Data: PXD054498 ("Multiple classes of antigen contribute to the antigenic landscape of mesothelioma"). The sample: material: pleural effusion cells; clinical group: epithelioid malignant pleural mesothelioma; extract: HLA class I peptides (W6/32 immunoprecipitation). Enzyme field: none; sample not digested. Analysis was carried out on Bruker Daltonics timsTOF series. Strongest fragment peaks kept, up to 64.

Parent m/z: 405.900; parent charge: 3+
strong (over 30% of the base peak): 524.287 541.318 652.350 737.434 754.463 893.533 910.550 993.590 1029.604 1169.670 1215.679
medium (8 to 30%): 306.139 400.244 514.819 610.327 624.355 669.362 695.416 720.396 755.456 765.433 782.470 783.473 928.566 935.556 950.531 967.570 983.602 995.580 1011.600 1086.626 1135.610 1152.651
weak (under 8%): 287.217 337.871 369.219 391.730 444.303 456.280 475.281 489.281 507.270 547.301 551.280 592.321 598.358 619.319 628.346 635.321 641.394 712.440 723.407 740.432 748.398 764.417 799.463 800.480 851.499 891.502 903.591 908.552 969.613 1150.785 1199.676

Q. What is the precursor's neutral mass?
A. 1214.678 Da, calculated as (m/z − 1.00728) × 3.

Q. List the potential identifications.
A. RLRDQIKTW
Est. probability: 99%

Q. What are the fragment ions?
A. y(2)+ (306.139), b(6)++ (391.730), b(4)-NH3+ (524.287), b(4)+ (541.318), b(5)-NH3+ (652.350), b(5)+ (669.362), a(6)+ (754.463), a(6)+ iso1 (755.456), b(6)-NH3+ (765.433), b(6)+ (782.470), b(7)-NH3+ (893.533), b(7)+ (910.550), a(8)+ (983.602), b(8)-H2O+ (993.590), b(8)+ (1011.600), p+ (1215.679)

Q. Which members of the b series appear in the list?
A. b4, b5, b6, b7 and b8.

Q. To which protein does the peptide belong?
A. CCR4-NOT transcription complex subunit 3 (CNOT3, O75175), residues 57 to 65.

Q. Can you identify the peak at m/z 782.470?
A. m/z 782.470 is labelled b(6)+, which refers to the first 6 residues (RLRDQI), charge 1+.

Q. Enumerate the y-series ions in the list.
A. y2.